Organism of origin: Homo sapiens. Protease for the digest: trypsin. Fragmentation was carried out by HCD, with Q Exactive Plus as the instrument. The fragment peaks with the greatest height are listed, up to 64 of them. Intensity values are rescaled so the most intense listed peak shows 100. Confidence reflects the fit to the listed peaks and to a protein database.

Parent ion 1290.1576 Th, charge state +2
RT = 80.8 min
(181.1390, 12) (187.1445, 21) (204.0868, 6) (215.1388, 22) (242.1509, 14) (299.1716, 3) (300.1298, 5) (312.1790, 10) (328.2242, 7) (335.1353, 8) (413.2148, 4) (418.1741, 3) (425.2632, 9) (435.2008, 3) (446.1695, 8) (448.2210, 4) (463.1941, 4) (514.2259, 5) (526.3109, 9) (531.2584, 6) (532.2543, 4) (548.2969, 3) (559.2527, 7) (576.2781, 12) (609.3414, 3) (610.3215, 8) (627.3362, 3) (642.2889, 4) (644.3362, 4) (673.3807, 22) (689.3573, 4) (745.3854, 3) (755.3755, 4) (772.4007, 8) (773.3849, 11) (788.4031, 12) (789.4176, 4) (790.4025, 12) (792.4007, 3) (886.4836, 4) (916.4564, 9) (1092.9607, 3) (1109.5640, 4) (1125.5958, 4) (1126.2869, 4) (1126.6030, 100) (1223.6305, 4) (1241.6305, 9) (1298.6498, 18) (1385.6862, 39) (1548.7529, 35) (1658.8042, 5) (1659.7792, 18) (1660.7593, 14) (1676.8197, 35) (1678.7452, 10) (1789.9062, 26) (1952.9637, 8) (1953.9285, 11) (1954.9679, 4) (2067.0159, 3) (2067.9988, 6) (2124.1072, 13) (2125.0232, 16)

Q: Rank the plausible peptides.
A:
1) TILQGNYIQYSGDPLQDFTLMR[+6.0201], secure

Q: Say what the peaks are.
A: 181.14: y1+, 187.14: a2+, 215.14: b2+, 242.15: internal LQ, 299.17: internal LQG, 300.13: internal QGN, 312.18: y2+, 328.22: b3+, 335.14: internal GNY, 413.21: internal LQGN, 425.26: y3+, 448.22: internal GNYI, 463.19: internal QGNY, 526.31: y4+, 609.34: b6-H2O+, 610.32: b6-NH3+, 627.34: b6+, 673.38: y5+, 772.40: b7-H2O+, 773.38: b7-NH3+, 788.40: y6+, 790.40: b7+, 916.46: y7+, 1109.56: y9-NH3+, 1126.60: y9+, 1223.63: y10-H2O+, 1241.63: y10+, 1298.65: y11+, 1385.69: y12+, 1548.75: y13+, 1658.80: y14-H2O+, 1659.78: y14-NH3+, 1676.82: y14+, 1789.91: y15+, 1952.96: y16+, 2067.02: y17+

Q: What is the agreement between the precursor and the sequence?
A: The m/z should be 1290.1489 in theory, so the error is +6.7 ppm.

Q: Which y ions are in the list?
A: y1, y2, y3, y4, y5, y6, y7, y9, y10, y11, y12, y13, y14, y15, y16 and y17.

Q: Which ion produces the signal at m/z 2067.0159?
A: The ion observed at m/z 2067.0159 is y17+. It represents the last 17 residues (NYIQYSGDPLQDFTLMR), charge 1+.